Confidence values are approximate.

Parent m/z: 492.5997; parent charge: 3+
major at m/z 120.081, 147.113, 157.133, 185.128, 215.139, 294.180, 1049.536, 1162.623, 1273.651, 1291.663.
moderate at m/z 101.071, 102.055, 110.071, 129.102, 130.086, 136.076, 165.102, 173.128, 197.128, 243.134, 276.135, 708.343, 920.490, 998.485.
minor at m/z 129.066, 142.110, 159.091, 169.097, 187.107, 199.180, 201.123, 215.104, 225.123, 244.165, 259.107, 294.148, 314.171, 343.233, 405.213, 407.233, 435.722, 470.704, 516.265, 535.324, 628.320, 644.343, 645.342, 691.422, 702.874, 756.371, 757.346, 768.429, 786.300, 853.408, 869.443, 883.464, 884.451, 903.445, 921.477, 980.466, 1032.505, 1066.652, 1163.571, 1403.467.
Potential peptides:
  ALELENDRLQFK, very strong
Formula: C65H106N18O21 | Explained intensity: 79% | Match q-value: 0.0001 | Species: Danio rerio | Precursor neutral mass: 1474.777 Da | Order not fixed by the main ion series: N6-D7, L9-Q10
Ion assignments: 101.071 is immonium Q | 102.055 is immonium E | 120.081 is immonium F | 129.102 is y_1-H2O | 130.086 is y_1-NH3 | 147.113 is y_1 | 157.133 is a_2 | 185.128 is b_2 | 215.139 is LE-CO internal | 225.123 is LE-H2O internal | 243.134 is LE internal | 276.135 is QF internal | 294.180 is y_2 | 314.171 is b_3 | 405.213 is y_3-NH3 | 516.265 is y_8-H2O++ | 535.324 is y_4 | 691.422 is y_5 | 702.874 is y_11++ | 920.490 is y_7 | 1032.505 is y_8-NH3 | 1049.536 is y_8 | 1162.623 is y_9 | 1273.651 is y_10-H2O | 1291.663 is y_10

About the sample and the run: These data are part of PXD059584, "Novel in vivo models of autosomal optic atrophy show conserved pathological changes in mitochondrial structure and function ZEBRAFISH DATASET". The sample was taken from Danio rerio. Sample details: material: larval heads. For digestion, trypsin was used. The mass spectrometer used for acquisition was Q Exactive. Fragment peaks have been charge-reduced to 1+ wherever their charge could be determined.